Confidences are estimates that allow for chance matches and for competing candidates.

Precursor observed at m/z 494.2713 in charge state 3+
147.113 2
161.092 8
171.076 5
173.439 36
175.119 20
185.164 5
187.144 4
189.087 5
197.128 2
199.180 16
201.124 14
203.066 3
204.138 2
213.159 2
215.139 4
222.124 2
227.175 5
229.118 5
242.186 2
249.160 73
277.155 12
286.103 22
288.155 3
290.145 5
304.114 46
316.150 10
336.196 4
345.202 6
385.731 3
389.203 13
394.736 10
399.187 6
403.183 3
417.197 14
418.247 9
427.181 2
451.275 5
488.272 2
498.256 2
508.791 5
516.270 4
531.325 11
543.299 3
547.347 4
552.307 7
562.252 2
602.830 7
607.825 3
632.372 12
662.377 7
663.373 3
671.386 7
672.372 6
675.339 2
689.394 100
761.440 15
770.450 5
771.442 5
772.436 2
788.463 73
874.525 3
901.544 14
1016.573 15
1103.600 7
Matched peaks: 161.092 = TS-CO internal; 171.076 = TS-H2O internal; 175.119 = y1; 185.164 = IV-CO internal; 187.144 = LT-CO internal; 189.087 = TS internal; 197.128 = LT-H2O internal; 201.124 = DI-CO internal; 203.066 = SD internal; 213.159 = IV internal; 215.139 = LT internal; 229.118 = DI internal; 242.186 = LK internal; 249.160 = a2; 277.155 = b2; 286.103 = TSD-H2O internal; 290.145 = y2; 304.114 = TSD internal; 316.150 = SDI internal; 336.196 = y6-H2O²⁺; 345.202 = y6²⁺; 385.731 = y7-H2O²⁺; 394.736 = y7²⁺; 417.197 = LTSD internal; 451.275 = y8²⁺; 488.272 = p-H2O³⁺; 508.791 = y9²⁺; 531.325 = y4; 543.299 = y10-H2O²⁺; 552.307 = y10²⁺; 562.252 = b5-H2O; 602.830 = y11²⁺; 632.372 = y5; 671.386 = y6-H2O; 672.372 = y6-NH3; 675.339 = b6-H2O; 689.394 = y6; 770.450 = y7-H2O; 771.442 = y7-NH3; 788.463 = y7; 901.544 = y8; 1016.573 = y9; 1103.600 = y10
Plausible peptides:
- YLTSDIVGTLKDR, probability 99%
Calculated mass: 1479.7933 Da
Error: -0.8 ppm
Share of listed intensity explained: 80%
Cleavages seen: 10 of 12
Protein match: DNA topoisomerase 3 (topB2, Q185E5)
Position in protein: 320-332
Protein's organism: Clostridioides difficile
Order not shown by the fragments: Y1-L2, L10-K11

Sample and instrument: This one is from Clostridioides difficile 630. RNA-binding proteins of Clostridium difficile strain 630 were captured from cell lysate with biotinylated bait RNAs on streptavidin beads and identified by mass spectrometry. Experimental condition: strain: 630; material: cell lysate; extract: RNA-bait pull-down eluate (streptavidin beads). The digest was prepared with trypsin. Acquisition: HCD on Orbitrap Fusion.